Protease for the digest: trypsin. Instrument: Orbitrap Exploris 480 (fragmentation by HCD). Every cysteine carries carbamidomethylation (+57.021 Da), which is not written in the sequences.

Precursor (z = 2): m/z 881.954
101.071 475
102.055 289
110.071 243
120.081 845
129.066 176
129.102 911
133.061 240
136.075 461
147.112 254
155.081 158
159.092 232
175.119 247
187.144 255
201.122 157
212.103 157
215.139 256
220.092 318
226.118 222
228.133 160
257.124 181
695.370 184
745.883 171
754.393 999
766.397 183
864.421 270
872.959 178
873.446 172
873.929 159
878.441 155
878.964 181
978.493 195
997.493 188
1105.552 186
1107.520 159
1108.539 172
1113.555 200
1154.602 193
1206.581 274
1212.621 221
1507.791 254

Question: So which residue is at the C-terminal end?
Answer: Asparagine, N.

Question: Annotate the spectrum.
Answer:
| m/z | ion |
|---|---|
| 101.071 | a2 |
| 102.055 | imm. E |
| 120.081 | imm. F |
| 129.066 | b2 |
| 133.061 | y1 |
| 136.075 | imm. Y |
| 220.092 | y2 |
| 257.124 | b3 |
| 695.370 | b7 |
| 873.446 | precursor-NH3(2+) |
| 997.493 | y9 |
| 1113.555 | b11 |
| 1212.621 | b12 |

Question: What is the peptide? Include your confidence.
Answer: AGQPIEVAPSYVFLASN [99%]

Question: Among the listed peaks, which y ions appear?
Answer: y1, y2 and y9.

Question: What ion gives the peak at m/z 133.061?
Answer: That peak, m/z 133.061, is y1: the last residue (N), charge 1+.

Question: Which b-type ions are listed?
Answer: b2, b3, b7, b11 and b12.